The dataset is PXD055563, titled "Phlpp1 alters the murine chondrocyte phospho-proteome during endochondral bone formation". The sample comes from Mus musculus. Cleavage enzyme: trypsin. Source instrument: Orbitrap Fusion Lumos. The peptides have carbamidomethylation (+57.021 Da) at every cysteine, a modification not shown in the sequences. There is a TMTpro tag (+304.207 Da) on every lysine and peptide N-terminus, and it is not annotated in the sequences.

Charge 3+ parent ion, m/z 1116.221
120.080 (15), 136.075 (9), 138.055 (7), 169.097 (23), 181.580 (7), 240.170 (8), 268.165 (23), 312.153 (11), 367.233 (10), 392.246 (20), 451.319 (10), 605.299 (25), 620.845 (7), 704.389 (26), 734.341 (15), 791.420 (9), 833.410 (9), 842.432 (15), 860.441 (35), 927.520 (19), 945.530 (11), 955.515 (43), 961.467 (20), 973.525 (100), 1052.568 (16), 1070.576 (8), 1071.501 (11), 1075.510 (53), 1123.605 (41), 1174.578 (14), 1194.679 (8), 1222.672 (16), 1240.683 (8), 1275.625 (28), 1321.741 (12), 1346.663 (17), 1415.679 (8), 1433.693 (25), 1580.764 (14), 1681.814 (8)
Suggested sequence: SPSQSS[+79.9663]LPAVVVETFSATVNGAVEGSAGTGR
Chance of being right: 95%
Modifications: phosphorylation on S6
Molecular formula: C133[13C]7H230N37[15N]2O53P
Monoisotopic mass: 3345.6414 Da
Explained intensity: 69%
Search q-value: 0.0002
From protein: Bridging integrator 1 (Bin1, A0A3Q4EBK4)
Location: 301-331
Neutral mass: 3345.641 Da
Peak identities:
120.080 15 imm F
136.075 9 ?
138.055 7 ?
169.097 23 int PA
181.580 7 ?
240.170 8 ?
268.165 23 int PAV
312.153 11 ?
367.233 10 int PAVV
392.246 20 b1
451.319 10 ?
605.299 25 y7
620.845 7 ?
704.389 26 b4
734.341 15 y8
791.420 9 b5
833.410 9 y9
842.432 15 ?
860.441 35 b6-H3PO4
927.520 19 ?
945.530 11 ?
955.515 43 ?
961.467 20 y11
973.525 100 b7-H3PO4
1052.568 16 ?
1070.576 8 b8-H3PO4
1071.501 11 b7
1075.510 53 y12
1123.605 41 ?
1174.578 14 y13
1194.679 8 ?
1222.672 16 ?
1240.683 8 b10-H3PO4
1275.625 28 y14
1321.741 12 ?
1346.663 17 y15
1415.679 8 y16-H2O
1433.693 25 y16
1580.764 14 y17
1681.814 8 y18